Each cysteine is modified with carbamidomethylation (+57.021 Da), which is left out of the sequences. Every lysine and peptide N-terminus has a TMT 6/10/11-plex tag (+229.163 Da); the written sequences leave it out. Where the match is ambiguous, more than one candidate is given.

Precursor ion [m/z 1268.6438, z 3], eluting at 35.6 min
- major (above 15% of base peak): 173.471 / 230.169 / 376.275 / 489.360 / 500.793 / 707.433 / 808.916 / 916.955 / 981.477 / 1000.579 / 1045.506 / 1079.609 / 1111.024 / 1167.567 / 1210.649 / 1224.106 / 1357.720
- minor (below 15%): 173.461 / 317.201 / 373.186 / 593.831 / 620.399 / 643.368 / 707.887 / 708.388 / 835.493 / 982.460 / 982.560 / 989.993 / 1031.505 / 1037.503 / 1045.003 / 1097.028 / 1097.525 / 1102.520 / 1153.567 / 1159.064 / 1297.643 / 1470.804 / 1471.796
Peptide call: SPNKDWVESDTDEQMLLFMPFQSMLK [99%]
PTMs: only the fixed ones
Calculated monoisotopic mass: 3802.9229 Da
Precursor mass error: -3.5 ppm
Bonds covered: 20 of 25
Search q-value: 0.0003
What each peak is:
1079.609	y7
1045.506	b14++
1111.024	b15++
1167.567	b16++
916.955	b12++
1210.649	y8
1224.106	b17++
981.477	b13++
707.433	y4
808.916	b10++
376.275	y1
1357.720	y9
230.169	cleaved tag
500.793	b5++
489.360	y2
1000.579	b5
835.493	y5
1471.796	y10 iso1
620.399	y3
643.368	b7++
982.560	y6
1470.804	y10
708.388	b8++ iso1
1102.520	b15-NH3++
593.831	b6++
1159.064	b16-NH3++
317.201	b1
1297.643	b18++
373.186	internal PFQ
707.887	b8++

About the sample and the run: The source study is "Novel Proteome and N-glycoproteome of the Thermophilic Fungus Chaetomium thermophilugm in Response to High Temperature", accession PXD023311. Species: Thermochaetoides thermophila. Conditions of this sample: strain: CGMCC 3.17990; material: mycelium; medium: CCM medium; time: 3 days growth; temperature: 30, 50 and 55 °C mixed in one TMT set; fraction: 8. Protease used: trypsin. MS instrument: Q Exactive Plus | fragmentation: HCD.